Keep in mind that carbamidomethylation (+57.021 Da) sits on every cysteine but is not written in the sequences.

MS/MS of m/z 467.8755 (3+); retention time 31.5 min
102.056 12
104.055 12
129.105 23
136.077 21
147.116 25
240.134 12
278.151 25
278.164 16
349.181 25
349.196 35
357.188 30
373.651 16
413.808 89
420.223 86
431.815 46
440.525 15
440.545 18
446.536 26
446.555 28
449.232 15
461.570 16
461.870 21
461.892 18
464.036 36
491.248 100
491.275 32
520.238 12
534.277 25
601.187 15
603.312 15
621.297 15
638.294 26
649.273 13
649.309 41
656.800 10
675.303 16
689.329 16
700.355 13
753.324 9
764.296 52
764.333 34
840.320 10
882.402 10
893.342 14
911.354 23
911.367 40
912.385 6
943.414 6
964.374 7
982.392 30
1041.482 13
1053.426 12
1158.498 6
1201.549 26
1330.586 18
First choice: AERYEDM(ox)AAAMK
Est. probability: 99%
Calculated mass: 1400.6064 Da; Bond coverage: 9 of 11; Neutral mass: 1400.605 Da; Order taken from the database: Y4-E5, M11-K12
Fragment ions: 420.223 y(4); 349.196 y(3); 764.333 b(6); 357.188 b(3); 982.392 b(8); 1201.549 y(10); 638.294 y(6); 278.151 y(2); 911.354 b(7); 136.077 imm(Y); 461.870 parent-H2O+++; 1330.586 y(11); 373.651 b(6)-H2O++; 689.329 y(7)-CH4SO; 893.342 b(7)-H2O; 102.056 imm(E); 104.055 imm(M); 1053.426 b(9); 656.800 y(11)-H2O++; 753.324 y(7); 964.374 b(8)-H2O

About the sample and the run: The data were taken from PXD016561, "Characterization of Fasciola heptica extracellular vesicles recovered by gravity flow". Species: Fasciola hepatica. Recorded for this sample: material: extracellular vesicles from excretory-secretory products; time: adult stage, 5 h culture; extract: gravity flow dialysis isolation. The proteins underwent trypsin digestion.